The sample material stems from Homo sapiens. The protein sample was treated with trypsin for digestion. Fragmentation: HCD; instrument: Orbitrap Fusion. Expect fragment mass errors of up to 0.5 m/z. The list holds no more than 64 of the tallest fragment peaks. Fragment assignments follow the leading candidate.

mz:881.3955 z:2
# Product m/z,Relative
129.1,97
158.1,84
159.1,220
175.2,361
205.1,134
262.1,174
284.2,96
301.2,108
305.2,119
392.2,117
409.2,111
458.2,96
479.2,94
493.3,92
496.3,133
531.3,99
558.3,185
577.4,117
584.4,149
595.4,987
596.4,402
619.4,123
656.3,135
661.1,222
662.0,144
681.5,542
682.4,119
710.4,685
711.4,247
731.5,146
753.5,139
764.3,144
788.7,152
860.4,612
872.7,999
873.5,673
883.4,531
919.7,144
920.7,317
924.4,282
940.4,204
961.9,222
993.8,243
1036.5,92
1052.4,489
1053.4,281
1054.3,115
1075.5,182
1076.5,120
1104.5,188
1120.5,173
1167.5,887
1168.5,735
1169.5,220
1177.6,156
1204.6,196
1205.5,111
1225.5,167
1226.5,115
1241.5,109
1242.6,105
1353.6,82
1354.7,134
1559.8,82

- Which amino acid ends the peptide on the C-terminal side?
  It is arginine (R).

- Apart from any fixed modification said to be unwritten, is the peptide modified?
  No, there is none to report.

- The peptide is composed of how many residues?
  Residues: 14.

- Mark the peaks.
  y1 (175.2) | y3 (409.2) | y4 (496.3) | y5 (595.4) | y6 (710.4) | y9 (1075.5) | y10 (1204.6) | y12++ (731.5) | b2 (301.2) | b4 (558.3) | b8 (1052.4) | b9 (1167.5) | b9++ (584.4) | b11 (1353.6) | y1-NH3 (158.1) | y2-NH3 (305.2) | y3-NH3 (392.2) | y4-NH3 (479.2) | y5-H2O (577.4) | b2-NH3 (284.2) | prec-H2O++ (872.7) | y5 M+1 (596.4) | y6 M+1 (711.4) | b8 M+1 (1053.4) | y9 M+1 (1076.5) | b9 M+1 (1168.5) | y10 M+1 (1205.5)

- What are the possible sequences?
  - WNTRESYDDVSSFR (confidence 0.99)